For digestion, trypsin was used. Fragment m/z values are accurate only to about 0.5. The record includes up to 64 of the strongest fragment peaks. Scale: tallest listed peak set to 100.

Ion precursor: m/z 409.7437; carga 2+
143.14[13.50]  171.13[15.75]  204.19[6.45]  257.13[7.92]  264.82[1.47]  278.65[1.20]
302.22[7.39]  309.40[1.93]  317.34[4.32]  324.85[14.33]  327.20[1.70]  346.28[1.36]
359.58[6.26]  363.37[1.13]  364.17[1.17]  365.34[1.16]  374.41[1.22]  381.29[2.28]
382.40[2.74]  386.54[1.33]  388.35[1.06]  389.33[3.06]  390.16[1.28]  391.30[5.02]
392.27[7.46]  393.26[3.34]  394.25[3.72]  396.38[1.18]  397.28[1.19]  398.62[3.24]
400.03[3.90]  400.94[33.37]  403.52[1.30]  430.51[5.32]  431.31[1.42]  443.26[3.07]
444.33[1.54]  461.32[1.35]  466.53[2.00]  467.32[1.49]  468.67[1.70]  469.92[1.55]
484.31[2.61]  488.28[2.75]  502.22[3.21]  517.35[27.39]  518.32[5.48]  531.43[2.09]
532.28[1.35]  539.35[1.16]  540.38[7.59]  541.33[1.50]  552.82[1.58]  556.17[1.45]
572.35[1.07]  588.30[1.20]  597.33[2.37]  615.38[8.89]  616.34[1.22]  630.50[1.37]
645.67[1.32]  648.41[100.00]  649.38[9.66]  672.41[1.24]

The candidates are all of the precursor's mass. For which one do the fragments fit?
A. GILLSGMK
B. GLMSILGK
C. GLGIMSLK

Final answer: B, GLMSILGK.

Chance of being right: 0.99
Fragment assignments:
y2: 204.19
y3: 317.34
y5: 517.35
y6: 648.41
y6^2+: 324.85
y7^2+: 381.29
b2: 171.13
b3: 302.22
b4: 389.33
b5: 502.22
b6: 615.38
b5-H2O: 484.31
b6-H2O: 597.33
a2: 143.14
parent-H2O^2+: 400.94
y5 iso1: 518.32
b6 iso1: 616.34
y6 iso1: 649.38